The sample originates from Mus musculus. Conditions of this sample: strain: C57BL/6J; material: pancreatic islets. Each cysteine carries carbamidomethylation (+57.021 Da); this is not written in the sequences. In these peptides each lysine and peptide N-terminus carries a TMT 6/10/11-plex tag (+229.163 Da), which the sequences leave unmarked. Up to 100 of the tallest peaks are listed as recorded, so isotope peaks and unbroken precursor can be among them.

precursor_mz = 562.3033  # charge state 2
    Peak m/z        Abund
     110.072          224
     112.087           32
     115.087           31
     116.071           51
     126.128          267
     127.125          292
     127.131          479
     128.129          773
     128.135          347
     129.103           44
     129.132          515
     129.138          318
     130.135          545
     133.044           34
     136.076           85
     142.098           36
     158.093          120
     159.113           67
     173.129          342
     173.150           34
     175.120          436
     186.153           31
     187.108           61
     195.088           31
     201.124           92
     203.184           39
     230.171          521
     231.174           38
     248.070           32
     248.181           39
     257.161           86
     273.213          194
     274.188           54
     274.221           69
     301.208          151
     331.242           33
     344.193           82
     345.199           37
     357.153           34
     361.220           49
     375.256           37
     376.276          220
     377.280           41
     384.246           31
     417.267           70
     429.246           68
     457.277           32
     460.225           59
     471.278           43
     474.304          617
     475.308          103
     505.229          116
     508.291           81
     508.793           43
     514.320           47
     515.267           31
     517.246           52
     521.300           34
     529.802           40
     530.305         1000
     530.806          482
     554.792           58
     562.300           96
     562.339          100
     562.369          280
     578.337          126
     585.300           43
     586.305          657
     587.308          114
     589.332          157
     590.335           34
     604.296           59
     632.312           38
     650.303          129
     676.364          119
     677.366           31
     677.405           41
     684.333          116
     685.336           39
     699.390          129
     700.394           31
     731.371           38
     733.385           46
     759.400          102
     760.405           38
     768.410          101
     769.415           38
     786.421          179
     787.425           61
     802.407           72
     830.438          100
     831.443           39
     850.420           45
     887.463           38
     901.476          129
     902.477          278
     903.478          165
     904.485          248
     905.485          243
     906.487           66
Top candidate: AM(+15.99)SN(+0.98)ISVR
Probability correct: 99%
Backbone bonds with an ion: 7 of 7; Source protein: Plexin-B2 (Plxnb2, B2RXS4); Residues: 124-131; Residues the ladder does not order: none
Labelled peaks:
112.087  immonium R-17
126.128  tag reporter
127.125  tag reporter
127.131  tag reporter
128.129  tag reporter
128.135  tag reporter
129.132  tag reporter
129.138  tag reporter
130.135  tag reporter
158.093  y1-17
175.120  y1
230.171  intact tag
231.174  intact tag M+1
257.161  y2-17
273.213  a1
274.188  y2
274.221  a1 M+1
301.208  b1
344.193  y3-17
345.199  y3-17 M+1
361.220  y3
384.246  b2-64
457.277  y4-17
471.278  b3-64
474.304  y4
475.308  y4 M+1
530.305  parent-64(2+)
530.806  parent-64(2+) M+1
562.300  parent(2+)
586.305  b4-64
587.308  b4-64 M+1
589.332  y5
590.335  y5 M+1
650.303  b4
676.364  y6
677.366  y6 M+1
699.390  b5-64
700.394  b5-64 M+1
759.400  y7-64
760.405  y7-64 M+1
786.421  b6-64
787.425  b6-64 M+1
850.420  b6